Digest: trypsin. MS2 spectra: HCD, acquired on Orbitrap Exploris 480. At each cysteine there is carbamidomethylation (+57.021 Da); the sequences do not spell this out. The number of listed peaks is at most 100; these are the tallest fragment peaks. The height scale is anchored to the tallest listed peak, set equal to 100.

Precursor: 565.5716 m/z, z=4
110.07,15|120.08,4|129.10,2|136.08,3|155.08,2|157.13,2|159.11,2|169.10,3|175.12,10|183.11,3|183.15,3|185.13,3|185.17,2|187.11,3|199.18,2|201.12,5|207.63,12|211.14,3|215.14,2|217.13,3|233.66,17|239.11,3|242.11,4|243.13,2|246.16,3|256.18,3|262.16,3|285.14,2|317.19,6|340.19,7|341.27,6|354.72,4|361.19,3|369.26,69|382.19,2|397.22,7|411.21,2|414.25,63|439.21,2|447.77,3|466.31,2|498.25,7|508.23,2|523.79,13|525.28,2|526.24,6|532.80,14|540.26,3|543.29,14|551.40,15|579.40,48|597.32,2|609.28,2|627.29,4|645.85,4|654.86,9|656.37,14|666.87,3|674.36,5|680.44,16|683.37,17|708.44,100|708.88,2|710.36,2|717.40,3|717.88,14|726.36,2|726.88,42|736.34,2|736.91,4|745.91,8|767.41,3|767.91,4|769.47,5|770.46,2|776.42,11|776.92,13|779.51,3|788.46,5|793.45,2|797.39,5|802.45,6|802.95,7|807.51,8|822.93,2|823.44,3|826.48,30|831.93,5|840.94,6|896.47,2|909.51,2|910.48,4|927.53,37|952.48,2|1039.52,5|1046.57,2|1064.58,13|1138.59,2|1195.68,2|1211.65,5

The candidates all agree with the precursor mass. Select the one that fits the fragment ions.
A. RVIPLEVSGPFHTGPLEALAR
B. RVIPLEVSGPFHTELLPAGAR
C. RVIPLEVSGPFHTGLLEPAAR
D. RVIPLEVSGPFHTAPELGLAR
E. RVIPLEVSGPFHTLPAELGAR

Final answer: C, RVIPLEVSGPFHTGLLEPAAR.

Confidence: 0.99
Assigned peaks: {"110.07": "immonium H", "120.08": "b2-NH3 2+", "155.08": "int GP", "159.11": "int VS-CO", "169.10": "int PA", "175.12": "y1", "183.15": "int IP-CO", "187.11": "int VS", "207.63": "y4 2+", "211.14": "int IP", "215.14": "int LE-CO", "233.66": "b4 2+", "239.11": "int HT", "242.11": "int SGP", "243.13": "int LE", "246.16": "y2", "256.18": "b2", "285.14": "int FH", "317.19": "y3", "340.19": "int PLE", "341.27": "a3", "354.72": "b6 2+", "369.26": "b3", "382.19": "int PFH", "397.22": "y4-NH3", "414.25": "y4", "439.21": "int GPFH", "447.77": "b8 2+", "466.31": "b4", "523.79": "y10-H2O 2+", "525.28": "y5-H2O", "532.80": "y10 2+", "540.26": "int PFHTG", "543.29": "y5", "551.40": "a5", "579.40": "b5", "597.32": "y11-H2O 2+", "645.85": "y12-H2O 2+", "654.86": "y12 2+", "656.37": "y6", "666.87": "b12 2+", "674.36": "y13-H2O 2+", "680.44": "a6", "683.37": "y13 2+", "708.44": "b6", "708.88": "b13-NH3 2+", "717.40": "b13 2+", "717.88": "y14-H2O 2+", "726.88": "y14 2+", "736.91": "b14-H2O 2+", "745.91": "b14 2+", "767.41": "y15-H2O 2+", "767.91": "y15-NH3 2+", "776.42": "y15 2+", "776.92": "y15 2+ iso1", "779.51": "a7", "793.45": "b15-H2O 2+", "802.45": "b15 2+", "802.95": "b15 2+ iso1", "807.51": "b7", "826.48": "y8", "831.93": "y16-H2O 2+", "840.94": "y16 2+", "909.51": "y9-H2O", "927.53": "y9", "1046.57": "y10-H2O", "1064.58": "y10", "1195.68": "b11", "1211.65": "y11"}